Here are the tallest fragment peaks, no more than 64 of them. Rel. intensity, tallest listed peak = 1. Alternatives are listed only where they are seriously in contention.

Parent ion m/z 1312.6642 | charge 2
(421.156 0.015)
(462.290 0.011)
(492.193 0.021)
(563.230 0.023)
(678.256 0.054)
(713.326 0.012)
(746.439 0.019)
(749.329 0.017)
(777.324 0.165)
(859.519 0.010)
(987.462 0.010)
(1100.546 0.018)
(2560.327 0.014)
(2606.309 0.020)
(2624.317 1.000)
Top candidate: M[Oxidation]C[Carbamidomethyl]LAADVPLIESGTAGYLGQVTTIK - 90%
Monoisotopic mass: 2623.3237 Da | Matched intensity: 98% | Bond coverage: 10 of 24 | Protein: SUMO-activating enzyme subunit 2 (Uba2, Q9Z1F9) | Species: Mus musculus | Precursor neutral mass: 2623.314 Da
Labelled peaks:
(421.156 0.015) (b3)
(462.290 0.011) (y4)
(492.193 0.021) (b4)
(563.230 0.023) (b5)
(678.256 0.054) (b6)
(713.326 0.012) (b7-CH4SO)
(746.439 0.019) (y7)
(749.329 0.017) (a7)
(777.324 0.165) (b7)
(859.519 0.010) (y8)
(987.462 0.010) (b9)
(1100.546 0.018) (b10)
(2560.327 0.014) (n/a)
(2606.309 0.020) (n/a)
(2624.317 1.000) (parent)

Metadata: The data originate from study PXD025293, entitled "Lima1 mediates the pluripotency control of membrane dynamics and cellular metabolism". The sample is from Mus musculus. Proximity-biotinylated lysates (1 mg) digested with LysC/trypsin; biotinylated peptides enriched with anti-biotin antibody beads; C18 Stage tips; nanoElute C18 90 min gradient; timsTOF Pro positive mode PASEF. The protease here was trypsin. Data acquired on timsTOF Pro. The software merged each recognised isotope cluster into one peak at charge 1.